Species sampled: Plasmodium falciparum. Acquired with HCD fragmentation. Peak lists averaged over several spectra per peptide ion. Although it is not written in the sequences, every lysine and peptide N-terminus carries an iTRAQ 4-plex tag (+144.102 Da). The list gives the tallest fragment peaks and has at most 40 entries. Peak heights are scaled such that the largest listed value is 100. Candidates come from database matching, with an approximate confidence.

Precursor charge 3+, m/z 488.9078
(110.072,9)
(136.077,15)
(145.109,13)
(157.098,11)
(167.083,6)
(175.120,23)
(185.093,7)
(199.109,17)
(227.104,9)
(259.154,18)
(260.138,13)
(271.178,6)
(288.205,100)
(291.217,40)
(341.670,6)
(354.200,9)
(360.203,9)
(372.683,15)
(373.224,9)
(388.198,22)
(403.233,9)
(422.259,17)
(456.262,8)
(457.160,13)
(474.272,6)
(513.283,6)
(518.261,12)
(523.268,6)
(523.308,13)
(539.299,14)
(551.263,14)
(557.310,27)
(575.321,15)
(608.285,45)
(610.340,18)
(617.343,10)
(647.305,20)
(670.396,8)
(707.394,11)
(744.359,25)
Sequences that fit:
1) NEYGIPEDDIR 99%
Calculated monoisotopic mass: 1463.7014 Da
Matched intensity: 60%
Bond coverage: 10 of 10
Assignments: 136.08 (Imm-Y), 145.11 (whole tag), 175.12 (y1), 199.11 (internal PE-CO), 227.10 (internal PE), 259.15 (b1), 271.18 (y2-NH3), 288.21 (y2), 360.20 (a2), 372.68 (y6++), 388.20 (b2), 403.23 (y3), 457.16 (internal PEDD), 518.26 (y4), 523.27 (a3), 551.26 (b3), 608.29 (b4), 647.31 (y5), 744.36 (y6)